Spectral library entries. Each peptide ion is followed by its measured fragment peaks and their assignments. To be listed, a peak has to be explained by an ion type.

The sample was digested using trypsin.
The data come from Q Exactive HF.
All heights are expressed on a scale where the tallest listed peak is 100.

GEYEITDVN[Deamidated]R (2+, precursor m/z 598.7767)
- 159.0759, 7 (a2)
- 175.1184, 100 (y1)
- 187.0708, 16 (b2)
- 215.1381, 35 (int. IT)
- 265.1177, 23 (int. EY-CO)
- 290.1456, 7 (y2)
- 293.1114, 43 (int. EY)
- 350.1335, 6 (b3)
- 389.2122, 22 (y3)
- 605.2867, 46 (y5)
- 718.3718, 59 (y6)
- 847.4125, 16 (y7)
- 1010.4706, 13 (y8)
Estimated probability: 99%